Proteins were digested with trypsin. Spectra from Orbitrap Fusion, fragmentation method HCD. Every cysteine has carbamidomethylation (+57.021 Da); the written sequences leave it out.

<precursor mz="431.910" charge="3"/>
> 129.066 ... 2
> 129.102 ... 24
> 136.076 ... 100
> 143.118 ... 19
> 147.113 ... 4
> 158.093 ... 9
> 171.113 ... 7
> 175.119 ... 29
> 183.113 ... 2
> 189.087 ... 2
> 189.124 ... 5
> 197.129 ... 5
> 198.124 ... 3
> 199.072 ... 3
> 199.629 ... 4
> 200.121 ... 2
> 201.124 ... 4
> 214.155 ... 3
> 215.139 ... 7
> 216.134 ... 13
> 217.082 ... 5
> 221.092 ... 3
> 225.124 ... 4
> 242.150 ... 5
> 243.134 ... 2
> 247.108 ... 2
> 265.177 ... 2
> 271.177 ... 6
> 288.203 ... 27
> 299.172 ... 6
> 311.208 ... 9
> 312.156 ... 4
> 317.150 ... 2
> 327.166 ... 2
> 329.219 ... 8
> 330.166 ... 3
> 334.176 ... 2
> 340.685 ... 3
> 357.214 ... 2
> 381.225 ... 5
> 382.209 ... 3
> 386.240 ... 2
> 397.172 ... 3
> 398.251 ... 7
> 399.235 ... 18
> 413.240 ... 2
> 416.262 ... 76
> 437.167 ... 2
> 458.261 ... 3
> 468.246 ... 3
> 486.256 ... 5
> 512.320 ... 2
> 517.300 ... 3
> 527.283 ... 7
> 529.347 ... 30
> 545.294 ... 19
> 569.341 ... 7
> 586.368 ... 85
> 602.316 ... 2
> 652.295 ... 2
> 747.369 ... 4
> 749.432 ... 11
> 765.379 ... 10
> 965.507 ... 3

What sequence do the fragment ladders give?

The precursor, m/z 431.910 with charge state 3+, has neutral mass 1292.708 Da.

y ladder as read from the C-terminus, with water plus a proton (19.018) as the base:
y1 175.119: +156.101 = R
y2 288.203: +113.084 = L/I
y3 416.262: +128.059 = Q
y4 529.347: +113.085 = L/I
y5 586.368: +57.021 = G
y6 749.432: +163.064 = Y
y8 965.507: +216.075 = a mass that would fit D + T, or E + S
Beyond the last y ion, up to the whole peptide (MH+): 328.21 = an unresolved gap

b series, read from the N-terminus, beginning at a proton (1.007):
b2 216.134: +215.127 = a mass that would fit K + S
b3 329.219: +113.085 = L/I
b5 545.294: +216.075 = a mass that would fit D + T, or E + S
b7 765.379: +220.085 = a mass that would fit G + Y

That gives {215.127}L{216.075}YGLQLR; these steps do not settle the rest. I and L are not distinguished.

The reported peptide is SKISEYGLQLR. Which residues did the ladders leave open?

The gap of 215.127 is SK, calculated 215.127.
The gap of 216.075 is SE, calculated 216.075.
The peptide's calculated mass is 1292.709 Da.

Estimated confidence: 0.99
Interpreted peaks: 175.119 -> y1; 288.203 -> y2; 416.262 -> y3; 529.347 -> y4; 265.177 -> y4^2; 586.368 -> y5; 749.432 -> y6; 965.507 -> y8; 216.134 -> b2; 329.219 -> b3; 545.294 -> b5; 765.379 -> b7; 158.093 -> y1-NH3; 271.177 -> y2-NH3; 398.251 -> y3-H2O; 399.235 -> y3-NH3; 200.121 -> y3-NH3^2; 512.320 -> y4-NH3; 569.341 -> y5-NH3; 198.124 -> b2-H2O; 311.208 -> b3-H2O; 527.283 -> b5-H2O; 747.369 -> b7-H2O; 517.300 -> a5; 143.118 -> GL-CO internal; 171.113 -> GL internal; 183.113 -> IS-H2O internal; 189.087 -> SE-CO internal; 199.072 -> SE-H2O internal; 201.124 -> IS internal; 214.155 -> LQ-CO internal; 217.082 -> SE internal; 221.092 -> YG internal; 242.150 -> LQ internal; 299.172 -> GLQ internal; 312.156 -> ISE-H2O internal; 330.166 -> ISE internal; 334.176 -> YGL internal; 437.167 -> SEYG internal; 458.261 -> KISE internal; 136.076 -> imm(Y)